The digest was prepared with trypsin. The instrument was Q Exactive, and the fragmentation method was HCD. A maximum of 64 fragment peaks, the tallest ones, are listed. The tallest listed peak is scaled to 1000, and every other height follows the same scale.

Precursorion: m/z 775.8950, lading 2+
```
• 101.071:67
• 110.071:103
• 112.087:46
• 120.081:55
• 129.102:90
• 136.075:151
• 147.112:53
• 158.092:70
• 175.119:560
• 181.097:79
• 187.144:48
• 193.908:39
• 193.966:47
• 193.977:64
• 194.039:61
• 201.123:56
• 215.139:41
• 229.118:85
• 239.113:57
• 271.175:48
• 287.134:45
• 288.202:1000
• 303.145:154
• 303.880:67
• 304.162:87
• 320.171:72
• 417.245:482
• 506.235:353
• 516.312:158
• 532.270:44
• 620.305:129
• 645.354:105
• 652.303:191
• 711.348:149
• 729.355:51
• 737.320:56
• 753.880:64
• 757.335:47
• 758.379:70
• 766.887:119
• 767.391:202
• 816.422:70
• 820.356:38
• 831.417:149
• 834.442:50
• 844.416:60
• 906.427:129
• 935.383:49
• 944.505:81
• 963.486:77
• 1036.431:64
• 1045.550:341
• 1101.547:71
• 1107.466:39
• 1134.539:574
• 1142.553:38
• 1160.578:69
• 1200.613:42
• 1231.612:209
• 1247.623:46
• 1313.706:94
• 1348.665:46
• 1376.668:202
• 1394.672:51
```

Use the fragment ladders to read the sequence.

The uncharged mass of the precursor at m/z 775.8950 (2+) is 1549.775 Da.

The y series is read from the C-terminus and starts from water plus a proton (19.018):
y1 175.119: +156.101 = R
y2 304.162: +129.043 = E
y3 417.245: +113.083 = L/I
y4 532.270: +115.025 = D
y5 645.354: +113.084 = L/I
y(n) 831.417: +186.063 = tentatively W, or A + D, or E + G, order unknown
y(n) 944.505: +113.088 = L/I
y(n) 1045.550: +101.045 = T
y(n) 1160.578: +115.028 = D
y(n) 1231.612: +71.034 = A
Last y -> MH+ (whole peptide): 319.17 = tentatively R + Y, order unknown

b ladder, read from the N-terminal end, beginning with a proton (1.007):
b2 320.171: +319.164 = tentatively R + Y, order unknown
b(n) 506.235: +186.064 = tentatively W, or A + D, or E + G, order unknown
b(n) 906.427: +400.192 = a gap, not read here
b(n) 1134.539: +228.112 = tentatively D + L/I, or E + V, or M + P, order unknown
b(n) 1247.623: +113.084 = L/I
b(n) 1376.668: +129.045 = E
The last b ion falls 156.10 short of MH+ minus water, which corresponds to R

The steps fix [319.164]ADTL[186.063]LDLER, where a mass stands for residues that they leave open. L stands for leucine or isoleucine, which have the same mass.

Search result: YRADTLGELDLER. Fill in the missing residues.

YR weighs 319.164, for the gap of 319.164.
GE weighs 186.064, for the gap of 186.063.
The whole peptide comes to 1549.774 Da, against 1549.775 measured.

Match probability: 99%
Assigned peaks: {"175.12": "y1", "304.16": "y2", "417.25": "y3", "532.27": "y4", "645.35": "y5", "831.42": "y7", "944.51": "y8", "1045.55": "y9", "1160.58": "y10", "1231.61": "y11", "320.17": "b2", "506.24": "b4", "906.43": "b8", "1134.54": "b10", "1247.62": "b11", "1376.67": "b12", "158.09": "y1-NH3", "287.13": "y2-NH3", "303.15": "b2-NH3", "1348.67": "a12", "766.89": "parent-H2O(2+)", "187.14": "TL-CO internal", "201.12": "LD-CO internal", "215.14": "TL internal", "229.12": "LD internal", "112.09": "immonium R-NH3", "136.08": "immonium Y", "767.39": "parent-H2O(2+)+i"}